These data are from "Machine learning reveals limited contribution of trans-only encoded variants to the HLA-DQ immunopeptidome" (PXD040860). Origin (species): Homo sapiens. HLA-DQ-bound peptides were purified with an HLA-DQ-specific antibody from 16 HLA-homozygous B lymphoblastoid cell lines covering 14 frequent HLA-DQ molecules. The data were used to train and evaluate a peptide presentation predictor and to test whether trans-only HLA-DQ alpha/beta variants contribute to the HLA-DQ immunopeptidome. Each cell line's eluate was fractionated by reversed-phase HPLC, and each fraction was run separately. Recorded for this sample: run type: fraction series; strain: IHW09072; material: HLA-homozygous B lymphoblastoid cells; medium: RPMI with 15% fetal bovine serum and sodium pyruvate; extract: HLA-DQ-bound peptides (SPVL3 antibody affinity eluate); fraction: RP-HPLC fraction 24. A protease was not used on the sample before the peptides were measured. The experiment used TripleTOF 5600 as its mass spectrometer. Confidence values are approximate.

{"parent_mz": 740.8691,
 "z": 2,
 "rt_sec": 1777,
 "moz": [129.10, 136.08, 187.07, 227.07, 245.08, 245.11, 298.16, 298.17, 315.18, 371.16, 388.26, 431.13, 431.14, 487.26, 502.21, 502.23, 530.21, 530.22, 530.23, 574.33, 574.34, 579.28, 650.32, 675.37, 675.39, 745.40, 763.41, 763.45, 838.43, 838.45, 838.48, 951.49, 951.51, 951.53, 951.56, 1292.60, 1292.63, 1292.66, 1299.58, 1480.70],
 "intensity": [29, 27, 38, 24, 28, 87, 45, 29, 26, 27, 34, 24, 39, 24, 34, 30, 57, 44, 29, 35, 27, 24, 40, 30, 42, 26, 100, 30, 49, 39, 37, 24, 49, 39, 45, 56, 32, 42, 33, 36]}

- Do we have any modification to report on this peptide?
  No reportable modification.

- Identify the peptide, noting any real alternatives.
  GEEDVIYTWKALG, probability 99%

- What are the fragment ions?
  Imm-Y: 136.08
b2: 187.07
y4: 388.26
b4: 431.14
a5: 502.21
b5: 530.21
y10-H2O^2: 574.33
y5: 574.34
y6: 675.39
y7: 838.45
y8: 951.53
b11: 1292.63

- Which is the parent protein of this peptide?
  SLAM family member 7 (SLAMF7, Q9NQ25), residues 156 to 168.

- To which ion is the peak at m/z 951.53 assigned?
  The signal at m/z 951.53 is annotated y8: the last 8 residues (IYTWKALG), charge 1+.

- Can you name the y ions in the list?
  y4, y5, y6, y7 and y8.

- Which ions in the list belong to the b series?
  b2, b4, b5 and b11.